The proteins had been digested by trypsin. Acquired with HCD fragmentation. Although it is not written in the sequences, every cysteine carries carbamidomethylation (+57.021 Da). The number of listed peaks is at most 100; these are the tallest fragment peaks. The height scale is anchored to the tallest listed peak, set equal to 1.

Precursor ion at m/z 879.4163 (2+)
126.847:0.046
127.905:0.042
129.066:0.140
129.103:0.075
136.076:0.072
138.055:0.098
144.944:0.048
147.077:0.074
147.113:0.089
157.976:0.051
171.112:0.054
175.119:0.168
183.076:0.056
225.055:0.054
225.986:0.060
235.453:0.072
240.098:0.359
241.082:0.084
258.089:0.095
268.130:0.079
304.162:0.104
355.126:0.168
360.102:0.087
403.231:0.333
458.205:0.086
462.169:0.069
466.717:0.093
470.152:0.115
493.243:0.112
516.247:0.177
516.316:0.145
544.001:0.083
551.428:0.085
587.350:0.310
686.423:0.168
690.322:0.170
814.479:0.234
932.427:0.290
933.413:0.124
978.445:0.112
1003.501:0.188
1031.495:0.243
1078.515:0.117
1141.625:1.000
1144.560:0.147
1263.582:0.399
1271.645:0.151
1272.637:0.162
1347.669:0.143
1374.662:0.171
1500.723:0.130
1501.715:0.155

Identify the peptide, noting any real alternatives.
* EQDDEPTEQVAIVER (secure)

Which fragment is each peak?
1141.625 is y10, 240.098 is b2-H2O, 403.231 is y3, 587.350 is y5, 814.479 is y7, 175.119 is y1, 355.126 is b3-H2O, 686.423 is y6, 1501.715 is y13 isotope, 516.316 is y4, 1500.723 is y13, 470.152 is b4-H2O, 304.162 is y2, 360.102 is DDE internal, 241.082 is b2-NH3, 171.112 is VA internal

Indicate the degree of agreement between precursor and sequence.
Calc. m/z 879.4130, error +3.7 ppm.

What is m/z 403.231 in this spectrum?
Assignment for m/z 403.231: y3, i.e. the last 3 residues (VER), charge 1+.

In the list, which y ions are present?
y1, y2, y3, y4, y5, y6, y7, y10 and y13.

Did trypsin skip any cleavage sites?
There are none.